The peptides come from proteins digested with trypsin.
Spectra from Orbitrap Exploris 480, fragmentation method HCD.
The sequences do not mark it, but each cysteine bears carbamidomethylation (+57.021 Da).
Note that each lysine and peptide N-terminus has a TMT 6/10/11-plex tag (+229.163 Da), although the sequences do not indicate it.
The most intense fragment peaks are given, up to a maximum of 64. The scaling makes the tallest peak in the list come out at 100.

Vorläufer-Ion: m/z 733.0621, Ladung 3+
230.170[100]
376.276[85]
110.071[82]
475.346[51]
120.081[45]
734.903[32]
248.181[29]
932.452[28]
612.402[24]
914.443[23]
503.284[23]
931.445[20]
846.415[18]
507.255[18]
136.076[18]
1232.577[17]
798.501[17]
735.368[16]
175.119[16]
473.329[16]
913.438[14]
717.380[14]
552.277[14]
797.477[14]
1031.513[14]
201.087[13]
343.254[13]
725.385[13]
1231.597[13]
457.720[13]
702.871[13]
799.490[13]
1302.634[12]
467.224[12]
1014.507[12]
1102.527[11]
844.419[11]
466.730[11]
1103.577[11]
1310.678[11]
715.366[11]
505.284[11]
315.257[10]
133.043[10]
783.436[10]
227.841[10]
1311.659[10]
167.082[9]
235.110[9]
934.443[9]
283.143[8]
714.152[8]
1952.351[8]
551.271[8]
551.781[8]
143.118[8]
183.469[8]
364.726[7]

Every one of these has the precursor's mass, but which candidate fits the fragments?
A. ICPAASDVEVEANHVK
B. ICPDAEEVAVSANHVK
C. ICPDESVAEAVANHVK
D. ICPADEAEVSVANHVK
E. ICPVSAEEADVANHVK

Best fit: C
Matches among the b and y ions: 6 for A, 7 for B, 9 for C, 6 for D and 6 for E.

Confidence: 0.99
Assigned peaks:
immonium H	110.071
immonium C(cam)	133.043
whole tag	230.170
a_1	315.257
b_1	343.254
y_1	376.276
y_2	475.346
b_2	503.284
y_3	612.402
b_4	715.366
y_5	797.477
b_5	844.419
b_6-H2O	913.438
b_6	931.445